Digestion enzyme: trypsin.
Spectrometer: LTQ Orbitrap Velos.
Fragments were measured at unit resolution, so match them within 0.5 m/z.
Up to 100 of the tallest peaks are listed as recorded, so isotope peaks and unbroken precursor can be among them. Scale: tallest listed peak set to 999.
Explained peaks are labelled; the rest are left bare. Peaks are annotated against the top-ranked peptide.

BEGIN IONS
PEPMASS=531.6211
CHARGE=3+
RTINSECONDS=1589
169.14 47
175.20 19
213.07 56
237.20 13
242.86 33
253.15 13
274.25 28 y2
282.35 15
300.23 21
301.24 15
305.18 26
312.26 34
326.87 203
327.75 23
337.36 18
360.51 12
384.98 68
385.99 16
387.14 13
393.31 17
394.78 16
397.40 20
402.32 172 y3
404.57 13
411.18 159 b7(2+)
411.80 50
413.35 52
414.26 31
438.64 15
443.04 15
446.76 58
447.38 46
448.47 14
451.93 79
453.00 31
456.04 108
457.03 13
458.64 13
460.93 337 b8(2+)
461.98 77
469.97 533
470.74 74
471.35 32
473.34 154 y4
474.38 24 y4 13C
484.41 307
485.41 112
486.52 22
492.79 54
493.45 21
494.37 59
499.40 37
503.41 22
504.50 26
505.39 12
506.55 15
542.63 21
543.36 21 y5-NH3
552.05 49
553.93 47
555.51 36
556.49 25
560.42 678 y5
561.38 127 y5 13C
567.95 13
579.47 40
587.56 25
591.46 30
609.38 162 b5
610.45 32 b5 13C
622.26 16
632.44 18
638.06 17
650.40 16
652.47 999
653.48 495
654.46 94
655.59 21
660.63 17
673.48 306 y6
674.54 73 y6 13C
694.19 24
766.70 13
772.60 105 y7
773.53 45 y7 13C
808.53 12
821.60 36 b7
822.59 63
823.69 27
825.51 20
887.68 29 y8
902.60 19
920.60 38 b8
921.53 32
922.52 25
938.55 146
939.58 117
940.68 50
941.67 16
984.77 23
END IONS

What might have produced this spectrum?
LRDHSPDVLSAQVR (0.99)

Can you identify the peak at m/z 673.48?
m/z 673.48 is labelled y6, which refers to the last 6 residues (LSAQVR), charge 1+.

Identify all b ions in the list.
b5, b7 and b8.

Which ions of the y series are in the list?
y2, y3, y4, y5, y6, y7 and y8.

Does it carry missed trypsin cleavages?
The sequence shows 1: after R2.